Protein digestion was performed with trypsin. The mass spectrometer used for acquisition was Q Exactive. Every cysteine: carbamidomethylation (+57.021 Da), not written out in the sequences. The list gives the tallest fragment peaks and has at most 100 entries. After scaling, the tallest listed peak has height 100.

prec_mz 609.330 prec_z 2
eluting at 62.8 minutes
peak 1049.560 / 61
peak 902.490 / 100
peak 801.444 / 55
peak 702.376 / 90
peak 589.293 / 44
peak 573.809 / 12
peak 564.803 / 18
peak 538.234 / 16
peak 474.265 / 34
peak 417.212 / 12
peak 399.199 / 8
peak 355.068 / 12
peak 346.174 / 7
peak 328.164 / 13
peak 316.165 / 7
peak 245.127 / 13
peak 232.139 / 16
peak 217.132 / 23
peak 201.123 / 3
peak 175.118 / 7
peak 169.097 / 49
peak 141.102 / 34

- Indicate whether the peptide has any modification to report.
  Nope.

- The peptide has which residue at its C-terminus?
  R = arginine.

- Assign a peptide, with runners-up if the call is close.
  APFTVLDLEGR, probability 0.99

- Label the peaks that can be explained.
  {"175.118": "y1", "232.139": "y2", "474.265": "y4", "589.293": "y5", "702.376": "y6", "801.444": "y7", "902.490": "y8", "1049.560": "y9", "573.809": "y10++", "169.097": "b2", "316.165": "b3", "417.212": "b4", "564.803": "y10-H2O++", "399.199": "b4-H2O", "141.102": "a2", "201.123": "internal TV", "217.132": "internal PF-CO", "245.127": "internal PF", "328.164": "internal PFT-H2O", "346.174": "internal PFT"}

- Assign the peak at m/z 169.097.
  The m/z 169.097 peak is b2, meaning the first 2 residues (AP), charge 1+.

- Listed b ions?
  b2, b3 and b4.

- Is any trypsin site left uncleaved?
  Missed cleavages: none.